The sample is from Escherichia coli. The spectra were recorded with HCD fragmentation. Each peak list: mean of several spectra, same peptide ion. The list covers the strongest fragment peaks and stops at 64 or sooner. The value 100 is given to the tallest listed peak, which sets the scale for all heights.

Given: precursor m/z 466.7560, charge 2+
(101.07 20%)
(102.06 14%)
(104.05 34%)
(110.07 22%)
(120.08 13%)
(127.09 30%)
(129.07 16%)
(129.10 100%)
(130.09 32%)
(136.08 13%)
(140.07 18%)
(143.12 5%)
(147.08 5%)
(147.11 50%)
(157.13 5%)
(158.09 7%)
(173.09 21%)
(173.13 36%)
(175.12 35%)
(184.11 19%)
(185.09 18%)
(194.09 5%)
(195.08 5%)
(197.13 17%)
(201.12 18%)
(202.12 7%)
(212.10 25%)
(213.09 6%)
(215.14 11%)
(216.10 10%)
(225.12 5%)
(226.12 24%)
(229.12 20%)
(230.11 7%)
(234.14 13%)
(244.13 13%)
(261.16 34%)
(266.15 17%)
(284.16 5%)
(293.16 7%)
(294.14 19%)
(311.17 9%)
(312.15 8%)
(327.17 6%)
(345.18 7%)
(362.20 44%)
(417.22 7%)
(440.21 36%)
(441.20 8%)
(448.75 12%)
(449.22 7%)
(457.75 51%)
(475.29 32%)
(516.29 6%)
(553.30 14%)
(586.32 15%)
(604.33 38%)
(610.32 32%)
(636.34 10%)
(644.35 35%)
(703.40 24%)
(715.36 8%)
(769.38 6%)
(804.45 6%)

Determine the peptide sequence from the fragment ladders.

Charge 2+ and m/z 466.7560 put the neutral mass of the precursor at 931.497 Da.

y series, C-terminal end first, starting from the mass of water plus a proton (19.018):
y1 147.11: +128.09 = K
y2 261.16: +114.05 = N
y3 362.20: +101.04 = T
y4 475.29: +113.09 = L/I
y5 604.33: +129.04 = E
y6 703.40: +99.07 = V
y7 804.45: +101.05 = T
MH+ exceeds the last y ion by 128.05, corresponding to Q

QTVEITNK, calculated mass 931.497 Da, is the peptide that was matched. The steps do not tell L from I, so the letters chosen there are not shown by the ladders.

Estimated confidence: 0.99
Peak labels:
101.07,a1
102.06,imm. E
129.10,y1-H2O
130.09,y1-NH3
147.11,y1
173.13,int(TV-CO)
197.13,int(IT-H2O)
201.12,int(TV)
202.12,a2
212.10,b2-H2O
213.09,b2-NH3
215.14,int(IT)
216.10,int(TN)
229.12,int(VE)
230.11,b2
244.13,y2-NH3
261.16,y2
311.17,b3-H2O
312.15,b3-NH3
345.18,y3-NH3
362.20,y3
440.21,b4-H2O
441.20,b4-NH3
457.75,precursor-H2O(2+)
475.29,y4
553.30,b5-H2O
586.32,y5-H2O
604.33,y5
703.40,y6
769.38,b7-NH3
804.45,y7